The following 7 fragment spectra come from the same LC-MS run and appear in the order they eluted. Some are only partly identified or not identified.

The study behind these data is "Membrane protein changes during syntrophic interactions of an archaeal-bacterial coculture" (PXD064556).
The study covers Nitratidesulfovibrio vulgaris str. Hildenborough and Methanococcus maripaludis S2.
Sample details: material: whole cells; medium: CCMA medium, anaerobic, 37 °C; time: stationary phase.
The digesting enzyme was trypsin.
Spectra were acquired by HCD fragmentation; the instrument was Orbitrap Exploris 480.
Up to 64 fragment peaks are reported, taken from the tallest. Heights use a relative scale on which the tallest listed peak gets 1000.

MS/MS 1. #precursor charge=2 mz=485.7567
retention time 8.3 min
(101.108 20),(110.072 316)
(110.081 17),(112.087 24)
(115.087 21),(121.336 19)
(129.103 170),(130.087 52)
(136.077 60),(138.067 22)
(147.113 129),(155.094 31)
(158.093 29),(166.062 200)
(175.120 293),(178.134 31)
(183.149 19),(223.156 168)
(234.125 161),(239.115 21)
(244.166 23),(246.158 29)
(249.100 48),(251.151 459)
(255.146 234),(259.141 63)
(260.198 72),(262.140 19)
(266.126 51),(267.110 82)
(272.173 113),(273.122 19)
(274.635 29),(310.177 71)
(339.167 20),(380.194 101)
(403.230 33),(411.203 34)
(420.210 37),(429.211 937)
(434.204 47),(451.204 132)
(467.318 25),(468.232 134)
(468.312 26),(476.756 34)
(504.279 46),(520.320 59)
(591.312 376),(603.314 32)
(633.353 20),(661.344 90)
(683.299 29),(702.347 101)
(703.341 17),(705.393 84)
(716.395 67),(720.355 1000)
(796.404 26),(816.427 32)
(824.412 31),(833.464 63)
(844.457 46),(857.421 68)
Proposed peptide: LHESTLDR
Reliability: 90%
Ion assignments: Imm-H = 110.072; Imm-R-NH3 = 112.087; y1-NH3 = 158.093; y1 = 175.120; a2 = 223.156; HE-CO internal = 239.115; HE-H2O internal = 249.100; b2 = 251.151; HE internal = 267.110; y2-NH3 = 273.122; b3 = 380.194; y3 = 403.230; y7-H2O 2+ = 420.210; y7 2+ = 429.211; y4 = 504.279; y5 = 591.312; y6-H2O = 702.347; y6 = 720.355; y7 = 857.421

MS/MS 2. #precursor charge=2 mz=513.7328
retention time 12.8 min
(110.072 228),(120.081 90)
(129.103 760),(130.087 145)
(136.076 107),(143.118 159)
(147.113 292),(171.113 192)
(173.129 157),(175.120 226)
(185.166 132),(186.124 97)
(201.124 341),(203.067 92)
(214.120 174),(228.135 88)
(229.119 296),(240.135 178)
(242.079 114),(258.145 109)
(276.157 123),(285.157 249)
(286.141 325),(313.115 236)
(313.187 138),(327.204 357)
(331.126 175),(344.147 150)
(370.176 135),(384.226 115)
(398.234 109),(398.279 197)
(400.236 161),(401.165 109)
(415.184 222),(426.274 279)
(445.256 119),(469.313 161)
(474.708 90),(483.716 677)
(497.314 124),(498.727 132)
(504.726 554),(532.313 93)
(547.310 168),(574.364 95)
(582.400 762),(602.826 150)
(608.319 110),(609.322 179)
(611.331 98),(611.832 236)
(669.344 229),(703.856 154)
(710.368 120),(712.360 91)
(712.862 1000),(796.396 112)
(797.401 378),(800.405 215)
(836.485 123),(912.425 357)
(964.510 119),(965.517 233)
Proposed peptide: not identified

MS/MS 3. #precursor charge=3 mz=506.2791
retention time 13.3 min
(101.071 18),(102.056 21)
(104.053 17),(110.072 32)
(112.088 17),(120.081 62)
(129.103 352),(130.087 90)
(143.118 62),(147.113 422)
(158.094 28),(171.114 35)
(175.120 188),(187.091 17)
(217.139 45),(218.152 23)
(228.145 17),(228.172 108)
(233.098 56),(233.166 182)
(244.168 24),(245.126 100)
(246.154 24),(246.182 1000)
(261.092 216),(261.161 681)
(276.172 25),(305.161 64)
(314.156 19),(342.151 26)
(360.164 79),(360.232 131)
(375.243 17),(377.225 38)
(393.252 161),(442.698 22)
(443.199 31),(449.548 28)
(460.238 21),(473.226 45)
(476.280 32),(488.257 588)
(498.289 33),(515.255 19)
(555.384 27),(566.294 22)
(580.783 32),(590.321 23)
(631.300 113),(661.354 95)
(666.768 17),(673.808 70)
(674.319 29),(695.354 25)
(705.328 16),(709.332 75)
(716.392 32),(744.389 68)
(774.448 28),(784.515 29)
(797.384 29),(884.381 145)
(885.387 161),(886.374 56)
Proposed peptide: no confident match

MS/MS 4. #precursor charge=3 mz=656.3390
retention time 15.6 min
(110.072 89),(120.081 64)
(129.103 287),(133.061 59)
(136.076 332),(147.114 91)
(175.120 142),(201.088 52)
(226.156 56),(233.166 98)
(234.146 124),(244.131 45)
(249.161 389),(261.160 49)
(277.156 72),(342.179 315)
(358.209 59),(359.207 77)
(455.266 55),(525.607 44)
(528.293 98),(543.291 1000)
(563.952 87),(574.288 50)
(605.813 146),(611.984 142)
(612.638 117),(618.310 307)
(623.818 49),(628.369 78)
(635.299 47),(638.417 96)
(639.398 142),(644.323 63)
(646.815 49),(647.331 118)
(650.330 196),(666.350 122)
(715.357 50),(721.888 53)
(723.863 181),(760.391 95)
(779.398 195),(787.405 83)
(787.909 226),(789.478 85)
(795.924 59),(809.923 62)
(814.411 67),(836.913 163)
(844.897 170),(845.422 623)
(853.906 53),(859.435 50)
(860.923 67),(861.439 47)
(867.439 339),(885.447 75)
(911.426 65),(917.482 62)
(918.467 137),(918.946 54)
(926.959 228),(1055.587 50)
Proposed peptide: RVQQYREGYEPLVDSK
Reliability: 80%
Ion assignments: b2-NH3 2+ = 120.081; y1-H2O = 129.103; Imm-Y = 136.076; y1 = 147.114; y2 = 234.146; precursor-H2O 3+ = 650.330; b12 2+ = 760.391; b13 2+ = 809.923; b14 2+ = 867.439

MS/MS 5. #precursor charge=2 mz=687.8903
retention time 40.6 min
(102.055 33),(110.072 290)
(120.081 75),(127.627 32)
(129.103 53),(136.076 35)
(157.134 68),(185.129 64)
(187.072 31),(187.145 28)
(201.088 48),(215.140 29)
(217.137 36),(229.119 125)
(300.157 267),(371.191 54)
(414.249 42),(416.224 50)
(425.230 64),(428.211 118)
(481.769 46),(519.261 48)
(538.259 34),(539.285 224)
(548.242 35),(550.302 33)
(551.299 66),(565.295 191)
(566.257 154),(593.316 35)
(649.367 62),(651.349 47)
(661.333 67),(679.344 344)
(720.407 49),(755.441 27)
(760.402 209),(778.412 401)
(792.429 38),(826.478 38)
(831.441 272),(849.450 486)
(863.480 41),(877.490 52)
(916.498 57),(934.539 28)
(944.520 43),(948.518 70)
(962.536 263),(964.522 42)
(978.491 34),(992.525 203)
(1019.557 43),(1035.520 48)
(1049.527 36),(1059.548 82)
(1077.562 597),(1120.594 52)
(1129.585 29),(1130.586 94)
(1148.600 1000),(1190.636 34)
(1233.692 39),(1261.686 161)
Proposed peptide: none found

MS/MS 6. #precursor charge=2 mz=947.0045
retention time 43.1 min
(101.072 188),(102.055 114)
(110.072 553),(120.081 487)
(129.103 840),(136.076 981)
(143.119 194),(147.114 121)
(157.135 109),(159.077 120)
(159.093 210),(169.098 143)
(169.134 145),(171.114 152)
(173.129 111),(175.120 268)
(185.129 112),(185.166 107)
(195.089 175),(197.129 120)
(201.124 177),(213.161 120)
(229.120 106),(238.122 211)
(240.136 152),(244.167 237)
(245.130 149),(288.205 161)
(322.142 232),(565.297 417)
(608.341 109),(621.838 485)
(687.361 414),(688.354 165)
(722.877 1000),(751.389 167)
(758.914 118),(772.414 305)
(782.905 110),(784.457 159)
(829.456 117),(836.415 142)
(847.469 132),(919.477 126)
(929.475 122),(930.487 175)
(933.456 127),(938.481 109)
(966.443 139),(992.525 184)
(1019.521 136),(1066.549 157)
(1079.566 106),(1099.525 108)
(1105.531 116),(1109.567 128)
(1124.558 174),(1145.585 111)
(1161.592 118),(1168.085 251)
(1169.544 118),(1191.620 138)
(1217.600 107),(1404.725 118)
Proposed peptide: unassigned

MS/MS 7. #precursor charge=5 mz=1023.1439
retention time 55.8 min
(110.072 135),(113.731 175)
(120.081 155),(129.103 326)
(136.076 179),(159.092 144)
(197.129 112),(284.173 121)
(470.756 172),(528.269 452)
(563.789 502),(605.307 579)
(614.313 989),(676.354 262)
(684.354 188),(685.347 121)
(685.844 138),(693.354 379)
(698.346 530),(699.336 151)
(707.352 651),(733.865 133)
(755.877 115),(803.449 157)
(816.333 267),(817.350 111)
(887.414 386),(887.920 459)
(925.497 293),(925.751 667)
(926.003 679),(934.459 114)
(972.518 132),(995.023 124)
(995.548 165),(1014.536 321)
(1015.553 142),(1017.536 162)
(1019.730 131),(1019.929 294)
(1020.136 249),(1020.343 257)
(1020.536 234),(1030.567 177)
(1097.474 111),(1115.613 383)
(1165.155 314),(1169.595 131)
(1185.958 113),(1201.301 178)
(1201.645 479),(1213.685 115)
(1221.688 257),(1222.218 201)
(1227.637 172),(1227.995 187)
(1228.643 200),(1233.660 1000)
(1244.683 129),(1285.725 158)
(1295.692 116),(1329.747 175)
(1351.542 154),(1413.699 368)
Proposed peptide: no peptide assigned